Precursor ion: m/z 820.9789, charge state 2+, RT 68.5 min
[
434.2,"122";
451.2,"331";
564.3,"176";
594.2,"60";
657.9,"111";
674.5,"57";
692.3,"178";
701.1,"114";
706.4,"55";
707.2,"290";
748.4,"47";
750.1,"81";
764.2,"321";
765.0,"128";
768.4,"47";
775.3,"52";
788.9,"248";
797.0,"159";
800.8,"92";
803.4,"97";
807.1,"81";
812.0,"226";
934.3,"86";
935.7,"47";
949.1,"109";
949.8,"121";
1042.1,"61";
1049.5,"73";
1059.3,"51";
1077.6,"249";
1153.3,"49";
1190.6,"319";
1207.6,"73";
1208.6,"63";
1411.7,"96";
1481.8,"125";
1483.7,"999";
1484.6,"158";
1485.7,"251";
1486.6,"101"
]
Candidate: [TMTpro]-EC[Carbamidomethyl]LLEQIK[TMTpro] (prob. 99%)
PTMs: a TMTpro tag on the N-terminus, carbamidomethylation on C2 and a TMTpro tag on K8
Elemental formula: C60[13C]14H127N13[15N]4O21S
Calculated mass: 1639.9464 Da
Mass error: -1.9 ppm
Intensity explained: 42%
Bond coverage: 6 of 7
Protein: Isoform 4 of Leucine-rich repeat flightless-interacting protein 1 (LRRFIP1, Q32MZ4-4)
Location: 498-505
Neutral mass: 1639.943 Da
Order not fixed by the main ion series: L4-E5
Peak labels: 451.2 = y1 +K[TMTpro]; 564.3 = y2 +I; 692.3 = y3 +Q; 934.3 = y5 +LE; 1207.6 = y7 +C[Carbamidomethyl]L; 434.2 = b1 +[TMTpro]-E; 594.2 = b2 +C[Carbamidomethyl]; 707.2 = b3 +L; 949.1 = b5 +LE; 1077.6 = b6 +Q; 1190.6 = b7 +I; 674.5 = y3-H2O; 803.4 = y4-H2O; 1059.3 = b6-H2O; 1049.5 = a6; 812.0 = parent-H2O^2+; 1208.6 = y7 isotope

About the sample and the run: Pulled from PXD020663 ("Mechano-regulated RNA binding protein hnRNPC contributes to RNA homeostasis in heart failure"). Derived from Homo sapiens. Digestion: trypsin. Instrument used: Orbitrap Fusion Lumos. Fragmentation used: CID. Fragment m/z values are accurate only to about 0.5.